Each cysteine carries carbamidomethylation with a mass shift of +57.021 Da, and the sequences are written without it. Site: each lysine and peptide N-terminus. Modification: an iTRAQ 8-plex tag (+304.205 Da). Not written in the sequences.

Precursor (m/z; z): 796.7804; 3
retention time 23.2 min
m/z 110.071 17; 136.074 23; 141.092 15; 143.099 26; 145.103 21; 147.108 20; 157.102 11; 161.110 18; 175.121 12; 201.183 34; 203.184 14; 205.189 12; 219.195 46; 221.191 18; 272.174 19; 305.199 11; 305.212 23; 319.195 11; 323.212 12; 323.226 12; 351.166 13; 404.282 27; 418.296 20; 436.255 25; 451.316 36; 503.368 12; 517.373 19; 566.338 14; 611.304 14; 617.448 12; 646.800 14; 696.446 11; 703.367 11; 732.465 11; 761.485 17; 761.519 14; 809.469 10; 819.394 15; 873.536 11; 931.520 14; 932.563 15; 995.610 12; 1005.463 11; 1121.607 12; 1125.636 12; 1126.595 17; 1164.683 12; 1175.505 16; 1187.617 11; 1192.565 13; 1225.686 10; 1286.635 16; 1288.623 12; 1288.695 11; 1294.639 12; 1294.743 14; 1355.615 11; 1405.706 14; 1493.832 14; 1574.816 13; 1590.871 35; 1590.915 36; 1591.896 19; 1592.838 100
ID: VVLTSSMAAVSYNGKPR
Assignment confidence: 90%
Elemental formula: C91[13C]14H178N28[15N]2O30S
Calculated mass: 2387.3456 Da
Organism: Arachis hypogaea
Observed mass: 2387.319 Da
Stretches of unproven order: V2-V10, S11-N13, G14-K15
Peaks accounted for:
b1 404.282
imm Y 136.074
tag ion 305.212
y2 272.174
y4 761.485
y1 175.121
y7 1125.636
b6-H2O 873.536

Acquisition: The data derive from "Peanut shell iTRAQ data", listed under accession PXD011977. Species sampled: Arachis hypogaea. Experimental condition: run type: fraction series; material: shell; extract: high-pH reversed-phase peptide fraction; itraq channels: mixed treatment conditions. The proteins had been digested by trypsin. The instrument was TripleTOF 5600.